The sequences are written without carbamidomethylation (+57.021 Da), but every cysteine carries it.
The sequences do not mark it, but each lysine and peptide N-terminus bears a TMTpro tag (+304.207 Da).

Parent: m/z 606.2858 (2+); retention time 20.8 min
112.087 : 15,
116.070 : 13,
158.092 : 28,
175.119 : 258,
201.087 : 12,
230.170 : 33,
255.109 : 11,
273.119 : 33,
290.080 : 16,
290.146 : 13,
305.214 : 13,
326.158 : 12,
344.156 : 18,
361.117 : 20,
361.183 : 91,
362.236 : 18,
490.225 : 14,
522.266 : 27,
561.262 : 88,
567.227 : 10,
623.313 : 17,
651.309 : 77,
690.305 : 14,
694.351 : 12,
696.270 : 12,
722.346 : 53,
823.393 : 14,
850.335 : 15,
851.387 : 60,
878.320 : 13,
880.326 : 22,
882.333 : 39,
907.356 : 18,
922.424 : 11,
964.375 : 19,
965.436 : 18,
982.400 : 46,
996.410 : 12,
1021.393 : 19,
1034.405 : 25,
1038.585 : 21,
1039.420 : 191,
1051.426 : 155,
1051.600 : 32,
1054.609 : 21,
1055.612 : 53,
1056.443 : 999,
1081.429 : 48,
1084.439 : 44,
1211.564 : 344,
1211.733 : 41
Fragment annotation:
- 175.119: y1 +R
- 290.146: y2 +D
- 361.183: y3 +A
- 490.225: y4 +E
- 561.262: y5 +A
- 690.305: y6 +E
- 850.335: y7 +C
- 362.236: b1 +G
- 522.266: b2 +C
- 651.309: b3 +E
- 722.346: b4 +A
- 851.387: b5 +E
- 922.424: b6 +A
- 158.092: y1-NH3
- 273.119: y2-NH3
- 344.156: y3-NH3
- 623.313: a3
- 694.351: a4
- 823.393: a5
- 1211.564: precursor
- 361.117: internal-CEA
- 112.087: Imm-R-NH3
- 305.214: intact tag
What it could be:
- GCEAEADR [near certain]
Modified residues: only the fixed ones; Theoretical neutral mass: 1210.5573 Da; Error: -0.2 ppm; Share of listed intensity explained: 39%; Cleavages seen: 7 of 7; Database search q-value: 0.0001; Source protein: RRP12-like protein (Rrp12, Q6P5B0); Location: 673-680; Neutral mass: 1210.557 Da

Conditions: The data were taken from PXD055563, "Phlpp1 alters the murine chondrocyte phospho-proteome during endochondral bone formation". Sample: Mus musculus. Proteolytic enzyme: trypsin. Note that the instrument was Orbitrap Fusion Lumos.